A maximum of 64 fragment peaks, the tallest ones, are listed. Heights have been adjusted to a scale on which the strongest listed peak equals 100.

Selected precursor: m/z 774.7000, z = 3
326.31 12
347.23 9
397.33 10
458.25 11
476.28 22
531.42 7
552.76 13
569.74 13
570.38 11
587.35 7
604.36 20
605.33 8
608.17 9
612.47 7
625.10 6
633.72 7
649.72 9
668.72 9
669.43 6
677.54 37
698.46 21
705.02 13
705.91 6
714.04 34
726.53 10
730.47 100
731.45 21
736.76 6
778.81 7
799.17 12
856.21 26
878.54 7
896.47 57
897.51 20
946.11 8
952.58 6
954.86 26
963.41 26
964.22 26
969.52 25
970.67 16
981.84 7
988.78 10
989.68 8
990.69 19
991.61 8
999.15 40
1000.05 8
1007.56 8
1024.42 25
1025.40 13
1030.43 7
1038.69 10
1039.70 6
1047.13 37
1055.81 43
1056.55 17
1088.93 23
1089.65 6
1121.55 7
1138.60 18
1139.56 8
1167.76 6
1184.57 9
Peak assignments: y_3 at 347.23 | y_4 at 476.28 | y_5 at 604.36 | y_7 at 896.47 | y_8 at 1024.42 | y_9 at 1138.60 | y_10(2+) at 633.72 | y_11(2+) at 677.54 | y_14(2+) at 799.17 | y_15(2+) at 856.21 | y_17(2+) at 963.41 | y_18(2+) at 999.15 | y_19(2+) at 1055.81 | b_3 at 326.31 | b_4 at 397.33 | b_6 at 612.47 | b_7 at 726.53 | b_10 at 969.52 | b_11 at 1056.55 | b_12 at 1184.57 | b_13(2+) at 649.72 | b_14(2+) at 714.04 | b_18(2+) at 988.78 | y_4-H2O at 458.25 | y_5-NH3 at 587.35 | y_8-NH3 at 1007.56 | y_9-NH3 at 1121.55 | b_10-NH3 at 952.58 | b_14-H2O(2+) at 705.02 | a_7 at 698.46 | y_5 iso1 at 605.33 | y_7 iso1 at 897.51 | b_10 iso1 at 970.67 | y_8 iso1 at 1025.40 | y_9 iso1 at 1139.56
Possible identities:
1) VILASQNGGESQNQEYQEAEK, 0.99
Formula: C96H152N28O39; Calculated mass: 2321.0771 Da; Precursor error: +0.4 ppm; Backbone bonds with an ion: 13 of 20; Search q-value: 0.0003; From protein: Large ribosomal subunit protein uL22 (rplV, Q601K9); Neutral mass: 2321.078 Da

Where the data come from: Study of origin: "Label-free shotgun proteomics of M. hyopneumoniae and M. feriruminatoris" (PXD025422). Species listed for the study: Mesomycoplasma hyopneumoniae 232 and Mycoplasma feriruminatoris. Whole-proteome label-free shotgun comparison of a slow-growing mycoplasma (M. hyopneumoniae) and a fast-growing one (M. feriruminatoris) to study proteome features linked to growth rate. Cells of each species were grown in their own medium, lysed with urea or SDS buffer, with two biological replicates per condition and species. Sample details: strain: 232; material: cells; medium: Hayflick medium without glucose with 0.5% sodium pyruvate; time: 48 h growth. The digesting enzyme was trypsin. Instrument: LTQ Orbitrap Velos (fragmentation by CID). Fragment masses are of low resolution, good to about 0.5 m/z.